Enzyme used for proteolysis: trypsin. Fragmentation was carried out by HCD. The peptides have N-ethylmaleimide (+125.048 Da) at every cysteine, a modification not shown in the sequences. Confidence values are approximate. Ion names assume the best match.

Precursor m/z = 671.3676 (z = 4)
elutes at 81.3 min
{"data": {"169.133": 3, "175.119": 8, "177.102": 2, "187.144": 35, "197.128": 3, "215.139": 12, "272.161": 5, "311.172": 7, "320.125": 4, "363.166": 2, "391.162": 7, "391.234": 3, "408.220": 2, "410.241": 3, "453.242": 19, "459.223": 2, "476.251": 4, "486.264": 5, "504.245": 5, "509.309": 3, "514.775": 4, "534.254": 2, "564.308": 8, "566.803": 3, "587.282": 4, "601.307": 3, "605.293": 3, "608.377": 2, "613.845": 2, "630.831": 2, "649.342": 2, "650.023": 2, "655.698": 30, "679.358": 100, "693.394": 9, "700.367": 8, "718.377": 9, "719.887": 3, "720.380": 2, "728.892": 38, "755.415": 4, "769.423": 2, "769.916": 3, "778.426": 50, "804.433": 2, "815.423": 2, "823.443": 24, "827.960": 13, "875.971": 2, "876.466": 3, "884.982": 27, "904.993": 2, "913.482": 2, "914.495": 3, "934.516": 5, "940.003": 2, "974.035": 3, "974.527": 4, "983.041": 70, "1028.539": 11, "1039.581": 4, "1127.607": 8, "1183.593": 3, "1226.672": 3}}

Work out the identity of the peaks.
679.358 y11++, 983.041 y17++, 778.426 y13++, 728.892 y12++, 187.144 a2+, 655.698 y17+++, 884.982 y15++, 823.443 y22+++, 453.242 y11+++, 827.960 y14++, 215.139 b2+, 1028.539 b10+, 718.377 b7+, 693.394 y18+++, 1127.607 b11+, 175.119 y1+, 700.367 b7-H2O+, 311.172 int. PVN, 391.162 int. FNE, 934.516 y16++, 486.264 y12+++, 272.161 b3+, 974.527 y17-NH3++, 1039.581 y18++, 320.125 int. GFD, 587.282 b6-H2O+, 755.415 y20+++, 410.241 int. PVNV, 914.495 b9+, 876.466 y15-NH3++, 509.309 int. PVNVV, 974.035 y17-H2O++, 1226.672 b12+, 719.887 y12-H2O++, 566.803 y9++, 605.293 b6+, 769.916 y13-NH3++, 197.128 b2-H2O+, 769.423 y13-H2O++, 608.377 int. PVNVVV, 630.831 y10++, 804.433 y21+++, 720.380 y12-NH3++, 534.254 b5+, 363.166 int. TFN, 815.423 b8+, 875.971 y15-H2O++

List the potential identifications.
- TLGFDALPVNVVVPQTFNERPGRR	firm